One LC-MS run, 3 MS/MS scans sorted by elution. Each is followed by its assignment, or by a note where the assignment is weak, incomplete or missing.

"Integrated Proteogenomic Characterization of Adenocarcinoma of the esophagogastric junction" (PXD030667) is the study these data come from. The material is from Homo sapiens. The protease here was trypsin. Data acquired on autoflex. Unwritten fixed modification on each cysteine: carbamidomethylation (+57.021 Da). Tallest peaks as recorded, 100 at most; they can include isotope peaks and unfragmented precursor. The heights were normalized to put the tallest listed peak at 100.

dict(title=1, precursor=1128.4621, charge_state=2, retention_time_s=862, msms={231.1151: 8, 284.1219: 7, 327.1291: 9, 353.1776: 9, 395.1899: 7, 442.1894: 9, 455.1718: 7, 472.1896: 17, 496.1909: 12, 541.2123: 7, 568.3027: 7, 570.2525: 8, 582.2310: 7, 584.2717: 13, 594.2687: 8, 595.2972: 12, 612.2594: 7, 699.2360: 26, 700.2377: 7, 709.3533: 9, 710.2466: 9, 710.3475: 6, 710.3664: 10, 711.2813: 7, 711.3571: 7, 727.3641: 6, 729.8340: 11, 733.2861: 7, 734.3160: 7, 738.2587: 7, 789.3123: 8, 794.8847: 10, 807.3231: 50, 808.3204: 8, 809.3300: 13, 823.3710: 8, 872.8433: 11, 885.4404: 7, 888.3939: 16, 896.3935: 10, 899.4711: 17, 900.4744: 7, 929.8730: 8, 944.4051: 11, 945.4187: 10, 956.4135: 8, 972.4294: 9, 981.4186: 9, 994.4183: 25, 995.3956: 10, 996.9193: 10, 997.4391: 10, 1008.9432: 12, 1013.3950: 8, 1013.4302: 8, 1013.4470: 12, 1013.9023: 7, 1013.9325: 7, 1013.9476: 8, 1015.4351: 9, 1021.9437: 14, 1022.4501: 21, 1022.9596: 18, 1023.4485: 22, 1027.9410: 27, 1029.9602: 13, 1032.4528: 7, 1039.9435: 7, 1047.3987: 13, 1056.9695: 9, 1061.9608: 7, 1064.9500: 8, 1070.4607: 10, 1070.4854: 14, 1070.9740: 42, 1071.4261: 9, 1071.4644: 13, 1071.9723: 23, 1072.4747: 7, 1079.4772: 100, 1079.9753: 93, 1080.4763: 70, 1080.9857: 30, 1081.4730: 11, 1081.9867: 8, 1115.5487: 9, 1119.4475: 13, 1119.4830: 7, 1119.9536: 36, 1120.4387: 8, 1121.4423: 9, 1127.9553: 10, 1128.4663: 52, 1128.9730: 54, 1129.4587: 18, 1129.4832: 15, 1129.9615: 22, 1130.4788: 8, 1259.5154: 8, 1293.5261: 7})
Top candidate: MHEGDEGPGHHHKPGLGEGT[Phospho]P
Chance of being right: 90%
Calculated monoisotopic mass: 2254.9215 Da | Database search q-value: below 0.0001 | Organism: Homo sapiens | Order not shown by the fragments: M1-H2, E3-G4, D5-E6, G7-H10, H11-K13, P14-P21
Ion assignments: 284.1219 EGP internal, 442.1894 y5-H3PO4, 455.1718 b4, 699.2360 b6, 700.2377 b6+i, 709.3533 y8-H3PO4, 738.2587 b7-H2O, 789.3123 y8-H2O, 794.8847 y16-H3PO4(2+), 807.3231 y8, 808.3204 y8+i, 994.4183 y19(2+), 1021.9437 b20-H3PO4(2+), 1022.4501 b20-H3PO4(2+)+i, 1022.9596 b20-H3PO4(2+)+2i, 1047.3987 b10, 1079.4772 prec-H3PO4(2+), 1079.9753 prec-H3PO4(2+)+i, 1080.4763 prec-H3PO4(2+)+2i, 1080.9857 prec-H3PO4(2+)+3i, 1119.4475 prec-H2O(2+), 1119.9536 prec-NH3(2+), 1128.4663 prec(2+), 1128.9730 prec(2+)+i, 1129.4832 prec(2+)+2i

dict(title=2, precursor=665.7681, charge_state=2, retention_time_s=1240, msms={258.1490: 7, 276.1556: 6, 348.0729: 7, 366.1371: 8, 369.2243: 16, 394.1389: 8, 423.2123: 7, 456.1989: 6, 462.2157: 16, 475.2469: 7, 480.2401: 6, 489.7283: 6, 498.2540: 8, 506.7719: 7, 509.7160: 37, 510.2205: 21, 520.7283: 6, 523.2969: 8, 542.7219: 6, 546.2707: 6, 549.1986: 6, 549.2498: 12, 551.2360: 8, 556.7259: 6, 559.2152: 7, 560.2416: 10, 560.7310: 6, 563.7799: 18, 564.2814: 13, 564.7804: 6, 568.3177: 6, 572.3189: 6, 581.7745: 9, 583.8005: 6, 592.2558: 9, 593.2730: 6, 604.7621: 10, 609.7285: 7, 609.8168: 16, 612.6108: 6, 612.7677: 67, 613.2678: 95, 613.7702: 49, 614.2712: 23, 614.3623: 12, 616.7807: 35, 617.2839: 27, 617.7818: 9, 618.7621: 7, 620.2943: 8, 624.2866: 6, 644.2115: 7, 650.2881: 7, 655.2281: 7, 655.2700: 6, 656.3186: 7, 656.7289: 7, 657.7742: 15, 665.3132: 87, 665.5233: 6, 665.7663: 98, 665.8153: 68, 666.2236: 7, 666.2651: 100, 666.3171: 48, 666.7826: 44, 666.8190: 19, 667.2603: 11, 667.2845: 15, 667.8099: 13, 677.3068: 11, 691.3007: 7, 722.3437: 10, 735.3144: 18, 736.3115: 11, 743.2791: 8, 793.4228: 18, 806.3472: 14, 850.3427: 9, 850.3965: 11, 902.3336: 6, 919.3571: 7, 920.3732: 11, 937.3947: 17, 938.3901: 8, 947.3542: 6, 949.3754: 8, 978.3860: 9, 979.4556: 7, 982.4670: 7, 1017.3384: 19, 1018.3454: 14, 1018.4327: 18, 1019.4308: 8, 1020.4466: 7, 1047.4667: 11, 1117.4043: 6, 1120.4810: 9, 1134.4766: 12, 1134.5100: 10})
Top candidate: LTVS[Phospho]DGESGEEK
Chance of being right: 99%
Calculated monoisotopic mass: 1329.5337 Da | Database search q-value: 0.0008 | Organism: Homo sapiens | Order not shown by the fragments: L1-V3, G6-E7, G9-E10, E11-K12
Ion assignments: 276.1556 y2, 462.2157 y4, 498.2540 b5-H3PO4, 509.7160 y10-H3PO4(2+), 510.2205 y10-H3PO4(2+)+i, 549.2498 y5, 560.2416 y11-H3PO4(2+), 616.7807 prec-H3PO4(2+), 617.2839 prec-H3PO4(2+)+i, 617.7818 prec-H3PO4(2+)+2i, 735.3144 y7, 736.3115 y7+i, 850.3427 y8, 919.3571 y9-H3PO4, 1017.3384 y9, 1018.3454 y9+i, 1018.4327 y10-H3PO4, 1019.4308 y10-H3PO4+i

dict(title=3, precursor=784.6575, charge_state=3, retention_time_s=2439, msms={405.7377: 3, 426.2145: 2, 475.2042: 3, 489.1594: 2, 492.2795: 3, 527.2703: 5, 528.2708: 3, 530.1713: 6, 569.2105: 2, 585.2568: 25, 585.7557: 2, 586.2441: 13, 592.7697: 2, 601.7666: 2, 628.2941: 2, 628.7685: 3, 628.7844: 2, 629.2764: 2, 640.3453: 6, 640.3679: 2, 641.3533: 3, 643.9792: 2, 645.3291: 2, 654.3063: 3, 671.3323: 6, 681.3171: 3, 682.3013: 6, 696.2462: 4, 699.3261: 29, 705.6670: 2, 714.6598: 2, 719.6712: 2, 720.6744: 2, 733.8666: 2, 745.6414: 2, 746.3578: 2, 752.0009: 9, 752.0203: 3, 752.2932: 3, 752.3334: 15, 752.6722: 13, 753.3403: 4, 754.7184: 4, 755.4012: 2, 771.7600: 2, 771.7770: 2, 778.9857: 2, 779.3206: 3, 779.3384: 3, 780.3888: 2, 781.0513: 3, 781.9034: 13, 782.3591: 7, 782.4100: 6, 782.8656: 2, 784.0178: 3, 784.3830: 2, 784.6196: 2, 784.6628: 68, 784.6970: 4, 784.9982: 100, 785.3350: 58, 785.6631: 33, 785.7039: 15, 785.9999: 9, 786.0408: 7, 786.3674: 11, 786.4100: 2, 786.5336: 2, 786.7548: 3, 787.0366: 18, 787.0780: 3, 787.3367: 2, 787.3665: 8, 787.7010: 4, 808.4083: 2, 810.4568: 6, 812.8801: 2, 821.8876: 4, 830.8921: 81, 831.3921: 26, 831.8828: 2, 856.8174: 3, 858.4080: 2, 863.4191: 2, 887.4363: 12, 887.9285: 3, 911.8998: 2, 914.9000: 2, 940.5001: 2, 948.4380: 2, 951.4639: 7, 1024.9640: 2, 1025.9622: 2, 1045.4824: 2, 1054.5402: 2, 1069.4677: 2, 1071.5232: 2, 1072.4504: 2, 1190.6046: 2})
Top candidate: HS[Phospho]PQPS[Phospho]PSSSFNEGLLTGGHR
Chance of being right: 75%
Other contenders: HS[Phospho]PQPSPSSS[Phospho]FNEGLLTGGHR, 5%; HS[Phospho]PQPSPSS[Phospho]SFNEGLLTGGHR, 5%
Organism: Homo sapiens
Ion assignments for the leading candidate: 405.7377 y8(2+), 426.2145 y4, 527.2703 y5, 528.2708 y5+i, 530.1713 b4, 640.3453 y6, 641.3533 y6+i, 696.2462 b6-H3PO4, 752.0009 prec-H3PO4(3+), 752.3334 prec-H3PO4(3+)+i, 752.6722 prec-H3PO4(3+)+2i, 771.7770 b13(2+), 778.9857 prec-NH3(3+), 779.3206 prec-NH3(3+)+i, 784.6628 prec(3+), 784.9982 prec(3+)+i, 785.3350 prec(3+)+2i, 785.6631 prec(3+)+3i, 810.4568 y8, 856.8174 b15(2+), 911.8998 y17(2+), 914.9000 b17-H3PO4(2+)